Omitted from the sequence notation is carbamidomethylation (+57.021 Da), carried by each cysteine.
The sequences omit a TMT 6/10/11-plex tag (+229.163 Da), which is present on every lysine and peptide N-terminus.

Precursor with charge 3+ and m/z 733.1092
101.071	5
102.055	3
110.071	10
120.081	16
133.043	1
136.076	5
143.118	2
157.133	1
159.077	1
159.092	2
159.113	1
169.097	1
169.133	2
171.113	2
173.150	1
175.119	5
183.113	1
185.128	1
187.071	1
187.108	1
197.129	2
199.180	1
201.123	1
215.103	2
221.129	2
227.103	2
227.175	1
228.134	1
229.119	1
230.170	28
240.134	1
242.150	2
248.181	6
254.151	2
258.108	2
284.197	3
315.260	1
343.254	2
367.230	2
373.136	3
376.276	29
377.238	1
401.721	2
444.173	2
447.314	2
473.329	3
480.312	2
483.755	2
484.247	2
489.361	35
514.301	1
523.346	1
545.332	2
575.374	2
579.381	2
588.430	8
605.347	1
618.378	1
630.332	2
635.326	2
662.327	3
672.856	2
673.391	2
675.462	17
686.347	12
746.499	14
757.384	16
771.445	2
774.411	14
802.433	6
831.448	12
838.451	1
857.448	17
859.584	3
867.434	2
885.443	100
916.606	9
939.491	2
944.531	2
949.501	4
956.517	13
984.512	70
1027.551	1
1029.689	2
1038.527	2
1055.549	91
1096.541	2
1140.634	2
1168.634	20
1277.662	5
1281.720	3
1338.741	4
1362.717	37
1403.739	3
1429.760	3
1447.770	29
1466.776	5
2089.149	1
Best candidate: FHGDAQVALLGLASVIK (0.99)
PTMs: only the fixed ones | Molecular formula: C96[13C]8H171N23[15N]2O26 | Calculated mass: 2196.3036 Da | Precursor error: +1.0 ppm | Intensity explained: 73% | Bonds covered: 15 of 16 | From protein: Annexin A9 (ANXA9, O76027) | Residues: 253-269 | Stretches of unproven order: G3-D4
Assignments: y1 (376.276), y2 (489.361), y3 (588.430), y4 (675.462), y5 (746.499), y6 (859.584), y7 (916.606), y8 (1029.689), b1 (377.238), b2 (514.301), b4 (686.347), b5 (757.384), b6 (885.443), b7 (984.512), b8 (1055.549), b9 (1168.634), b10 (1281.720), b11 (1338.741), b6-18 (867.434), b7-18^2 (483.755), b7-17^2 (484.247), b8-17 (1038.527), a6 (857.448), a7 (956.517), a8 (1027.551), a9 (1140.634), int. VA-28 (143.118), int. AL-28 (157.133), int. AS (159.077), int. SV-28 (159.113), int. SV-18 (169.097), int. VA (171.113), int. AL (185.128), int. DA (187.071), int. SV (187.108), int. LL-28 (199.180), int. LL (227.175), int. QV (228.134), int. GLA (242.150), int. VAL (284.197), immonium Q (101.071), immonium H (110.071), immonium F (120.081), cleaved tag (230.170)

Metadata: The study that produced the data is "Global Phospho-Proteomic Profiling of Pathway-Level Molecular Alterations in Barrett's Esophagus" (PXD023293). This one is from Homo sapiens. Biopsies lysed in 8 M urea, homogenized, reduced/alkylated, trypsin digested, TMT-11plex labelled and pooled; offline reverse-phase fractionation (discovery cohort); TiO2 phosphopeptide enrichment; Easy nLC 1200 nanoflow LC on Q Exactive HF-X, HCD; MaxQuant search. For digestion, trypsin was used. Analysis was carried out on Q Exactive HF-X. Multiply charged fragments may be listed at their singly charged m/z, since the data were charge-deconvoluted.